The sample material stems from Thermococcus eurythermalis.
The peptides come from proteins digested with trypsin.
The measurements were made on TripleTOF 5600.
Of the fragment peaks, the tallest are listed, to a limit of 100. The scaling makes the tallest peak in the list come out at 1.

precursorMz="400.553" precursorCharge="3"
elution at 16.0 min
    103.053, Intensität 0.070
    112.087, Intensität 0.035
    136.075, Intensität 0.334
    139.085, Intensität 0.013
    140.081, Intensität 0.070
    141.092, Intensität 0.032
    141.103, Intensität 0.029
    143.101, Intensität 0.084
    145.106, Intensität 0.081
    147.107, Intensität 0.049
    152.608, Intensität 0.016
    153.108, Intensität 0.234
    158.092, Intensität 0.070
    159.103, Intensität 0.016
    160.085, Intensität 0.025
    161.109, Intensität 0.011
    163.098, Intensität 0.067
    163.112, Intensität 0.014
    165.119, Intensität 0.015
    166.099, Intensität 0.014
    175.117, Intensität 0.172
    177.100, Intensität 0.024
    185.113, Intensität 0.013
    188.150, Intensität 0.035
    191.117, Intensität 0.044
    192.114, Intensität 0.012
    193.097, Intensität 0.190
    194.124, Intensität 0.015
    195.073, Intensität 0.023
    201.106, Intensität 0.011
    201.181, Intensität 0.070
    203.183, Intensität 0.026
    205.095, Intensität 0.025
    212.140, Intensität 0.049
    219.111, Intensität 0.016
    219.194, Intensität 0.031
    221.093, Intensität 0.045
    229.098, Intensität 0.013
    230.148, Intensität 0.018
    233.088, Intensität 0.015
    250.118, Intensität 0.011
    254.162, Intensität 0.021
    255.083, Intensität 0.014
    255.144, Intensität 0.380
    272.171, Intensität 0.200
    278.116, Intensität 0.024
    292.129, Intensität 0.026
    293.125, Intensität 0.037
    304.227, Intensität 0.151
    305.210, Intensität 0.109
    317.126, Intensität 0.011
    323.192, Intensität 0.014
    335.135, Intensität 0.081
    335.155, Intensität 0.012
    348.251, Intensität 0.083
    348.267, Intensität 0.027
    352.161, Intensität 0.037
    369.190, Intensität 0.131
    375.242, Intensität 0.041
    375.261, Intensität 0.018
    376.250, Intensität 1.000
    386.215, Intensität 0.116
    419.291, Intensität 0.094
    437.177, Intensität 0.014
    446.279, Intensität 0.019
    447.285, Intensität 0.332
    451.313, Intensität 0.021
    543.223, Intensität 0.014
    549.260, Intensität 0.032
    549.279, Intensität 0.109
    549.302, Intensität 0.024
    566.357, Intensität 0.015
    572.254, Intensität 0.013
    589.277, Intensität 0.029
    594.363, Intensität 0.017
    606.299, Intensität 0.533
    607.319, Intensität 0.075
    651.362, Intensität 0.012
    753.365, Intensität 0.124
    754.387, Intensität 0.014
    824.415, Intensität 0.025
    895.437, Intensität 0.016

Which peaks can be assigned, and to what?
175.117 y1 +R, 272.171 y2 +P, 386.215 y3 +N, 549.279 y4 +Y, 606.299 y5 +G, 753.365 y6 +F, 824.415 y7 +A, 376.250 b1 +[iTRAQ8plex]-A, 447.285 b2 +A, 594.363 b3 +F, 158.092 y1-NH3, 254.162 y2-H2O, 255.144 y2-NH3, 369.190 y3-NH3, 589.277 y5-NH3, 348.251 a1, 419.291 a2, 566.357 a3, 191.117 internal-AF-CO, 193.097 internal-GY-CO, 219.111 internal-AF, 221.093 internal-GY, 250.118 internal-YN-CO, 278.116 internal-YN, 335.135 internal-GYN, 112.087 imm. R-NH3, 136.075 imm. Y, 305.210 intact tag

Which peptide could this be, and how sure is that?
#1 [iTRAQ8plex]-AAFGYNPR (99%)